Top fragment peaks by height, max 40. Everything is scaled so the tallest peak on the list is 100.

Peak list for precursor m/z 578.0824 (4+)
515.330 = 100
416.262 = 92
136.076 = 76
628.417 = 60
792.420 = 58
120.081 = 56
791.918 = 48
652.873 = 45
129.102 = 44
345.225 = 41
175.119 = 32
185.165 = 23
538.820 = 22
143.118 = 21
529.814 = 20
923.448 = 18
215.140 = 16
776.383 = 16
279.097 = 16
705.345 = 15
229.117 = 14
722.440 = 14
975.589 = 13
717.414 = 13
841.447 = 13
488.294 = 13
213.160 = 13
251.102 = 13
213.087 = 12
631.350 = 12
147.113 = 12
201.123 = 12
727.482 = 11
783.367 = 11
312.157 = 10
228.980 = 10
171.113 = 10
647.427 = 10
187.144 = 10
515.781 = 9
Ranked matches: {"KLLMHVGPVTIDYDVLVAGLR": "near certain"}
Modifications: none; Formula: C106H177N27O28S; Calculated monoisotopic mass: 2308.2977 Da; Precursor mass error: +1.2 ppm; Bonds covered: 10 of 20; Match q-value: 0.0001; Order not shown by the fragments: K1-V6, G7-V9, I11-D12, Y13-D14, G19-L20
What each peak is:
515.330 = 100 [y5]
416.262 = 92 [y4]
136.076 = 76 [Y immonium]
628.417 = 60 [y6]
792.420 = 58 [b14^2 iso1]
120.081 = 56 [?]
791.918 = 48 [b14^2]
652.873 = 45 [b12^2]
129.102 = 44 [?]
345.225 = 41 [y3]
175.119 = 32 [y1]
185.165 = 23 [int VL-28]
538.820 = 22 [b10^2]
143.118 = 21 [int VA-28]
529.814 = 20 [b10-18^2]
923.448 = 18 [?]
215.140 = 16 [int TI]
776.383 = 16 [?]
279.097 = 16 [int DY]
705.345 = 15 [?]
229.117 = 14 [int ID]
722.440 = 14 [b6]
975.589 = 13 [b9]
717.414 = 13 [?]
841.447 = 13 [b15^2]
488.294 = 13 [b9^2]
213.160 = 13 [int VL]
251.102 = 13 [int DY-28]
213.087 = 12 [?]
631.350 = 12 [?]
147.113 = 12 [?]
201.123 = 12 [int VT]
727.482 = 11 [y7]
783.367 = 11 [?]
312.157 = 10 [?]
228.980 = 10 [?]
171.113 = 10 [int VA]
647.427 = 10 [?]
187.144 = 10 [int TI-28]
515.781 = 9 [?]

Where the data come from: Recorded for this sample: organism: Metallosphaera javensis; material: whole cells; treatment: none (host monoculture). Digest: trypsin. MS2 spectra: HCD, acquired on Orbitrap Exploris 480.